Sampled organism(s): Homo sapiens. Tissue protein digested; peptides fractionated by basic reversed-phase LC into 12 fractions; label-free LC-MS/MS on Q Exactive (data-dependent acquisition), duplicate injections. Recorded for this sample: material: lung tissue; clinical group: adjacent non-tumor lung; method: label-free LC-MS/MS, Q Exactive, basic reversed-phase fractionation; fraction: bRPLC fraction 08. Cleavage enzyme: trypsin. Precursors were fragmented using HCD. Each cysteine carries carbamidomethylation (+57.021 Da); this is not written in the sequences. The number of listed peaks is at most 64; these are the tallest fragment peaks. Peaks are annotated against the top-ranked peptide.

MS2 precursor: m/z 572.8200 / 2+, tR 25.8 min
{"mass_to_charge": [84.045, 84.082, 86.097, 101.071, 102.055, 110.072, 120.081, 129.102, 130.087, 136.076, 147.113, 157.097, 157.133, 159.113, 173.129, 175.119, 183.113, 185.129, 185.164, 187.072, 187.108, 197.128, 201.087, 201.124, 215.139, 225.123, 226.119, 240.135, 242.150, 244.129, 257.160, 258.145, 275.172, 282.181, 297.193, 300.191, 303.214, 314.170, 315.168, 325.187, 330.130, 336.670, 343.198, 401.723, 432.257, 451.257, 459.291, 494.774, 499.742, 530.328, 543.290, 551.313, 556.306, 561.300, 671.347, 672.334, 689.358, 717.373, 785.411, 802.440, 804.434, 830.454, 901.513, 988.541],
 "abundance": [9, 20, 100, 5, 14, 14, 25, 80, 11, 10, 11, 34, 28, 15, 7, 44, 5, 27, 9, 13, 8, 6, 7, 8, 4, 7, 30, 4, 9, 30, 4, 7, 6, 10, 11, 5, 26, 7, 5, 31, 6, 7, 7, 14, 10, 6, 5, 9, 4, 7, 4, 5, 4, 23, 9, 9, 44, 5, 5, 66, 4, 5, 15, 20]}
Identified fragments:
- 84.045: immonium E-H2O
- 84.082: immonium K-NH3
- 86.097: immonium L/I
- 101.071: immonium Q
- 102.055: immonium E
- 129.102: a1
- 157.097: b1
- 159.113: internal SV-CO
- 175.119: y1
- 187.108: internal SV
- 226.119: b2-H2O
- 240.135: internal EK-H2O
- 242.150: internal LQ
- 244.129: b2
- 258.145: internal EK
- 282.181: internal SVL-H2O
- 300.191: internal SVL
- 303.214: y2
- 325.187: b3-H2O
- 336.670: y5-NH3++
- 343.198: b3
- 401.723: y6++
- 432.257: y3
- 451.257: y7++
- 494.774: y8++
- 543.290: y4-H2O
- 561.300: y4
- 671.347: y5-H2O
- 672.334: y5-NH3
- 689.358: y5
- 785.411: y6-NH3
- 802.440: y6
- 901.513: y7
- 988.541: y8
Peptide call: [Carbamyl]-LSVLQEEKR (80%); [Carbamyl]-ISVLQEEKR (15%)